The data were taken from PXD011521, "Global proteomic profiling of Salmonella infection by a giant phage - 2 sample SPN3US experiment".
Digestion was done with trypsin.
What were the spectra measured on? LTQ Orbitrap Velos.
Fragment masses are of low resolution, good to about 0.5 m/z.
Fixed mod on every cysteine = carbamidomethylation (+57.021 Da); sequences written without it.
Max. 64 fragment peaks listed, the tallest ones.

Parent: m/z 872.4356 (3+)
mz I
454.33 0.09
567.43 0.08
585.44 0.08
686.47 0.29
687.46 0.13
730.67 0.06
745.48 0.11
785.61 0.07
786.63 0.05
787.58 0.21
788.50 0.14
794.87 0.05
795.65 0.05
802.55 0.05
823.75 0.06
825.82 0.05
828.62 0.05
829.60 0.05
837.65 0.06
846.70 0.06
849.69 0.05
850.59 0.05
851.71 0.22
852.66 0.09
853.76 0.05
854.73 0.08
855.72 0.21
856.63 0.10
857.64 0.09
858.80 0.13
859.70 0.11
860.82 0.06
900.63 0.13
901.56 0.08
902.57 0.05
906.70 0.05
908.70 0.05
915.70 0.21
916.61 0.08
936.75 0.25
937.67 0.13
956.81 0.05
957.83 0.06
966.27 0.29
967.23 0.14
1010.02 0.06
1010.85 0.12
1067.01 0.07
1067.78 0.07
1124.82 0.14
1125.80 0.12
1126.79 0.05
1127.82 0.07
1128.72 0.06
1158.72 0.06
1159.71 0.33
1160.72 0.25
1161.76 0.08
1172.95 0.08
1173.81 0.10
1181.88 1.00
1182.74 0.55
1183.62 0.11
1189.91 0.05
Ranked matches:
1. NHDTGVSPVFAGGIEYAITPEIATR (high, 90%)
PTMs: none
Elemental formula: C116H179N31O38
Calculated monoisotopic mass: 2614.3027 Da
Error: -6.8 ppm
Peak labels: [(454.33, "b9^2"), (686.47, "y6"), (687.46, "y6 iso1"), (787.58, "y7"), (858.80, "b17^2"), (900.63, "y8"), (901.56, "y8 iso1"), (1173.81, "y23-H2O^2")]